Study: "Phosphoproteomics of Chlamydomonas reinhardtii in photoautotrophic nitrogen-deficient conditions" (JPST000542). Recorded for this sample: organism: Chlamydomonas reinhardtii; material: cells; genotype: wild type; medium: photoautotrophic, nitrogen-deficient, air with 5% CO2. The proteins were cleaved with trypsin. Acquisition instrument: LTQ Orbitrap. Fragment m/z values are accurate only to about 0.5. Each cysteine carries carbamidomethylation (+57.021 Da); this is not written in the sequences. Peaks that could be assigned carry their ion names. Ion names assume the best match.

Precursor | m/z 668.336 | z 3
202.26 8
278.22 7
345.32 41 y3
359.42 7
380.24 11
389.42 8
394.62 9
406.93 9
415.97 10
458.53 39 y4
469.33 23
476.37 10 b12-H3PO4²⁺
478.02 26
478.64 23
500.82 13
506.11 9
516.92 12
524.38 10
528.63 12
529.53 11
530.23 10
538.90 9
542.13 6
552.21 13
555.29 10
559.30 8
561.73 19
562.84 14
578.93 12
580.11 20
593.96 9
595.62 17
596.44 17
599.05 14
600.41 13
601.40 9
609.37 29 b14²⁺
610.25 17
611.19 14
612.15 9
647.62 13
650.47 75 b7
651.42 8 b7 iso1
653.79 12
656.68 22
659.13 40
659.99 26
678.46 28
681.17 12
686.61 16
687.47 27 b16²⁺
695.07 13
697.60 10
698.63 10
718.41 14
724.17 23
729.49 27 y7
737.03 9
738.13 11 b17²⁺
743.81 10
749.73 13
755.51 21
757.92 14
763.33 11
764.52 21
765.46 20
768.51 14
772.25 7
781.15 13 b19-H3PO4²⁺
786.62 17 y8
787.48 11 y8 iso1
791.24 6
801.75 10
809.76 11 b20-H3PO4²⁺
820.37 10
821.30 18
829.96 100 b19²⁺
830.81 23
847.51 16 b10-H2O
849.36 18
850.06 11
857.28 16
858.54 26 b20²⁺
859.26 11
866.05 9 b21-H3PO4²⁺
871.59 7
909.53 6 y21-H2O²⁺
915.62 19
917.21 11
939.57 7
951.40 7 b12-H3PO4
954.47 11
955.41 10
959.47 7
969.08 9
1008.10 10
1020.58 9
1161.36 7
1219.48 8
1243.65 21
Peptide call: S[Phospho]LGTGPGTGGPSPAGVTALGIR 0.35; or SLGTGPGT[Phospho]GGPSPAGVTALGIR 0.25; or SLGT[Phospho]GPGTGGPSPAGVTALGIR 0.15; or SLGTGPGTGGPS[Phospho]PAGVTALGIR 0.15
The doubt is over which residue is modified.
Neutral mass: 2001.986 Da